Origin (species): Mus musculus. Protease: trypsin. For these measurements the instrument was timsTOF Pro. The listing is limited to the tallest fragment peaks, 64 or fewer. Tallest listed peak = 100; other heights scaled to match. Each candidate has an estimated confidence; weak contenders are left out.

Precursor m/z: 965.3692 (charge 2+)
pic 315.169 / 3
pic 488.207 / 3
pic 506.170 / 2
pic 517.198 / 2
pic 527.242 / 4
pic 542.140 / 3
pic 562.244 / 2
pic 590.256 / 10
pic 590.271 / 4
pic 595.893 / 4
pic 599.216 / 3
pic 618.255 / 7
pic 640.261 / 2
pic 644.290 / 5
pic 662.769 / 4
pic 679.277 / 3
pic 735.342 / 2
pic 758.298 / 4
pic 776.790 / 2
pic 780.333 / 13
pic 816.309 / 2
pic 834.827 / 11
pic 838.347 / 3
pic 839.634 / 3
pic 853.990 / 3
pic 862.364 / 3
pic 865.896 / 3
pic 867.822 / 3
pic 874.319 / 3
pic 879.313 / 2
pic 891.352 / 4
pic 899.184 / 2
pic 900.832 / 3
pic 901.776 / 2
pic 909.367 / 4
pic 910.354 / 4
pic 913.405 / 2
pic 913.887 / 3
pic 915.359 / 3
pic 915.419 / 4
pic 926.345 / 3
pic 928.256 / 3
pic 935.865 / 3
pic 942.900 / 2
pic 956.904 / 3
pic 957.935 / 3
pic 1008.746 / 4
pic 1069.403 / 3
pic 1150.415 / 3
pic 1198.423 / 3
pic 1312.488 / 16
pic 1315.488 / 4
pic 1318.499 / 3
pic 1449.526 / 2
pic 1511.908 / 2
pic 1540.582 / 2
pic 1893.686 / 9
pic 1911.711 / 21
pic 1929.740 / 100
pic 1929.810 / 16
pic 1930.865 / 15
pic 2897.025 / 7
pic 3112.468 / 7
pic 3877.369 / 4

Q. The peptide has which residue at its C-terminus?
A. R, arginine.

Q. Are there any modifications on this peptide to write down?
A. Yes, it is modified: carbamidomethylation on C2, carbamidomethylation on C8 and carbamidomethylation on C14.

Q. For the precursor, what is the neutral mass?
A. With 1.00728 as the proton mass, (m/z − 1.00728) × 2 = 1928.724 Da.

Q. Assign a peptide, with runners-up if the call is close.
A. TC[Carbamidomethyl]QDINEC[Carbamidomethyl]ETTNEC[Carbamidomethyl]R - almost certain

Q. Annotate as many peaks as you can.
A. 1929.740 = p; 1312.488 = y10; 780.333 = y6; 834.827 = y13++; 590.256 = a5; 618.255 = b5; 909.367 = y7; 891.352 = y7-H2O; 1150.415 = b9; 1198.423 = y9; 1069.403 = y8; 679.277 = y5; 1449.526 = b12-NH3; 1540.582 = y12

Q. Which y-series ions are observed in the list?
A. y5, y6, y7, y8, y9, y10, y12 and y13.

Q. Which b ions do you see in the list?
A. b5 and b9.